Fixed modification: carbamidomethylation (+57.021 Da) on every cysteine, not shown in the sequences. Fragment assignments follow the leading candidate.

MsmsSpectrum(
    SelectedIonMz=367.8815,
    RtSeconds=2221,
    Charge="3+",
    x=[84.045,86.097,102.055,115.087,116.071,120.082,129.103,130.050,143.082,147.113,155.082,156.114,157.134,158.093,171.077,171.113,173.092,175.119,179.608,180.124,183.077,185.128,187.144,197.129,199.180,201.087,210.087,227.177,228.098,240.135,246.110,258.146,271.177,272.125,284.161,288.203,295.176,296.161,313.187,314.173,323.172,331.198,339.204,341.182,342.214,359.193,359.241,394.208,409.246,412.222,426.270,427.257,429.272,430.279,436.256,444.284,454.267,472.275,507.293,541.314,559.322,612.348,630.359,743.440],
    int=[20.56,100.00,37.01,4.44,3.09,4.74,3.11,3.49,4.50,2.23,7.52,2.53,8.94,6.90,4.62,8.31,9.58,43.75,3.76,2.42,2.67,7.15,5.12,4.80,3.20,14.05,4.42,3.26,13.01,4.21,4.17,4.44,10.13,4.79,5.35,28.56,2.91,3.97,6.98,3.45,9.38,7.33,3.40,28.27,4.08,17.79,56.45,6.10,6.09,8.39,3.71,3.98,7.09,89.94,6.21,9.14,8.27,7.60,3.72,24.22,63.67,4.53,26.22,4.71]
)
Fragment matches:
mz,ion
175.119,y1 +R
288.203,y2 +I
359.241,y3 +A
180.124,y3²⁺
430.279,y4 +A
559.322,y5 +E
630.359,y6 +A
743.440,y7 +L
171.113,b2 +IG
258.146,b3 +S
359.193,b4 +T
472.275,b5 +L
158.093,y1-NH3
271.177,y2-NH3
342.214,y3-NH3
541.314,y5-H2O
612.348,y6-H2O
240.135,b3-H2O
341.182,b4-H2O
454.267,b5-H2O
331.198,a4
444.284,a5
115.087,internal AA-CO
143.082,internal AA
157.134,internal LA-CO
173.092,internal AE-CO
183.077,internal AE-H2O
185.128,internal LA
201.087,internal AE
228.098,internal GST-H2O
246.110,internal GST
272.125,internal AEA
296.161,internal LAE-H2O
314.173,internal LAE
84.045,E-H2O immonium
86.097,L/I immonium
102.055,E immonium
Best hit: IGSTLAEAAIR, 99%
Mods: none; Chemical formula: C47H84N14O16; Calculated monoisotopic mass: 1100.6190 Da; Mass error: +3.4 ppm; Intensity explained: 84%; Bond coverage: 9 of 10; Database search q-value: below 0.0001; Species: Sordaria macrospora; Order not shown by the fragments: I1-G2

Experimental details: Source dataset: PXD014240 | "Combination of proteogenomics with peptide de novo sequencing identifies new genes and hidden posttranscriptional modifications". Sampled organism(s): Sordaria macrospora. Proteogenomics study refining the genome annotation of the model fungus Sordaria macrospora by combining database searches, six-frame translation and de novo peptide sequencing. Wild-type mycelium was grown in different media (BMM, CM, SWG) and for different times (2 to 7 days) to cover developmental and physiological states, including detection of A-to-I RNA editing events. Enzymatic digestion was performed using trypsin.